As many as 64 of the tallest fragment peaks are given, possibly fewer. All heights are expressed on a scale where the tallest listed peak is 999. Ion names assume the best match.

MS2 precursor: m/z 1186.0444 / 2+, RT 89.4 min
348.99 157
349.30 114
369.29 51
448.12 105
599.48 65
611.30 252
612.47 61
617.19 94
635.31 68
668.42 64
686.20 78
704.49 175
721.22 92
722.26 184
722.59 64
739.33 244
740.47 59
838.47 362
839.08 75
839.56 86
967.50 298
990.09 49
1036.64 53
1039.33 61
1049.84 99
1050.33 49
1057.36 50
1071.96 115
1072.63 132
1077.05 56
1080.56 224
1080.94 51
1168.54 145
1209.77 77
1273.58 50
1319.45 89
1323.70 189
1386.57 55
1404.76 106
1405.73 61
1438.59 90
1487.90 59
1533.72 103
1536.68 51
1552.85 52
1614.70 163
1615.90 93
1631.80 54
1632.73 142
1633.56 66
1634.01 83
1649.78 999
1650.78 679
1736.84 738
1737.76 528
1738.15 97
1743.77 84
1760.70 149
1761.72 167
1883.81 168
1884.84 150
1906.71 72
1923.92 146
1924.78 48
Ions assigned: y3 +DSK = 348.99, y4 +V = 448.12, y5 +Y = 611.30, y6 +Q = 739.33, y7 +V = 838.47, y8 +E = 967.50, y9 +L = 1080.56, y10 +E = 1209.77, y11 +N = 1323.70, y12 +D = 1438.59, y13 +N = 1552.85, y14 +P = 1649.78, y15 +S = 1736.84, y16 +F = 1883.81, y19²⁺ +SAT = 1071.96, b6 = 635.31, b7 +S = 722.26, b13 = 1404.76, b14 +E = 1533.72, b15 +V = 1632.73, b16 +Q = 1760.70, b17 +Y = 1923.92, y14-H2O = 1631.80, b4-H2O = 369.29, b6-H2O = 617.19, b12-H2O = 1273.58, b13-H2O = 1386.57, b15-H2O = 1614.70, b16-NH3 = 1743.77, b17-NH3 = 1906.71, y5 isotope = 612.47, y6 isotope = 740.47, b13 isotope = 1405.73, b15-H2O isotope = 1615.90, b15 isotope = 1633.56, y14 isotope = 1650.78, y15 isotope = 1737.76, b16 isotope = 1761.72, y16 isotope = 1884.84, b17 isotope = 1924.78
Peptide call: EVSATFSPNDNELEVQYVDSK
Probability correct: 0.99
Competing matches: none in contention
Modifications: none
Elemental formula: C102H155N25O40
Theoretical neutral mass: 2370.0863 Da
Share of listed intensity explained: 79%
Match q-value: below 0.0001
Protein: Uncharacterized protein (AB1Y20_008974, A0AB34K2I1)
Taxon: Prymnesium parvum
Measured neutral mass: 2370.074 Da
Residues the ladder does not order: E1-V2, S3-T5, D19-K21

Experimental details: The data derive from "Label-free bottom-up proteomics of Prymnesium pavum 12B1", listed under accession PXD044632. Sample: Prymnesium parvum. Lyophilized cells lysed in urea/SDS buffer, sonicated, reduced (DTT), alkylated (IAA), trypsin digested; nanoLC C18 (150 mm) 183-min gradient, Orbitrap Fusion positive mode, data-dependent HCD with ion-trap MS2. Sample conditions: strain: 12B1; material: lyophilized cell pellet; extract: tryptic peptides (urea/SDS lysate). Peptides were produced with trypsin as the protease. Acquisition: CID on Orbitrap Fusion. Fragment tolerance: 0.5 m/z.